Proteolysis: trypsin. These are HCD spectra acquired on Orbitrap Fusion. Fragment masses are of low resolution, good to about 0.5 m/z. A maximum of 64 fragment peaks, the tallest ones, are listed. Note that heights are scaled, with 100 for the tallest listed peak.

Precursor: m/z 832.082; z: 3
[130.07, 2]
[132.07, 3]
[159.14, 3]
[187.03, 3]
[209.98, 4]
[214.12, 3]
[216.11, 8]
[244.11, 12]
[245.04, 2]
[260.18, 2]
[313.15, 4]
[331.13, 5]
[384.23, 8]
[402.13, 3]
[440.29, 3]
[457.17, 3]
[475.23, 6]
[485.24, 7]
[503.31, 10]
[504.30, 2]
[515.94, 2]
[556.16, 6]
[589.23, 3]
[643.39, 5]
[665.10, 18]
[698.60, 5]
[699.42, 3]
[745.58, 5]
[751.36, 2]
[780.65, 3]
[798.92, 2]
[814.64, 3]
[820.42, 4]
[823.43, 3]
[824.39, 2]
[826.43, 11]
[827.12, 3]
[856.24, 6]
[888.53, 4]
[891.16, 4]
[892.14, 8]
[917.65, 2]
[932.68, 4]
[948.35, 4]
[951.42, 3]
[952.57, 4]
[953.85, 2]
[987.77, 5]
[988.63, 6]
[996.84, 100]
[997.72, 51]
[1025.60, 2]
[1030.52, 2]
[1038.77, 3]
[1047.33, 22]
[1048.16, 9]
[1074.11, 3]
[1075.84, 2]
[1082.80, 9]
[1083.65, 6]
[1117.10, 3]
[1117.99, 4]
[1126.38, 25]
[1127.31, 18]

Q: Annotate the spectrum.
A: 996.84: y19++ | 1126.38: y22++ | 1047.33: y20++ | 665.10: y19+++ | 244.11: b2+ | 826.43: precursor-H2O+++ | 503.31: b5+ | 1082.80: y21++ | 384.23: b4-H2O+ | 216.11: a2+ | 643.39: y6+ | 331.13: b3+ | 159.14: immonium W | 402.13: b4+ | 504.30: b5+ isotope | 130.07: y1-NH3+ | 1030.52: y9+ | 798.92: y15++

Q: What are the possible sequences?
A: GWSATPIANGSLGHDIHHPRGDAK
Certainty: very strong
Not ruled out: n/a

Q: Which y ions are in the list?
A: y6, y9, y15, y19, y20, y21 and y22.

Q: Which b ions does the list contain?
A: b2, b3, b4 and b5.

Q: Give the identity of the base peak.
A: Assignment for m/z 996.84: y19++, i.e. the last 19 residues (PIANGSLGHDIHHPRGDAK), charge 2+.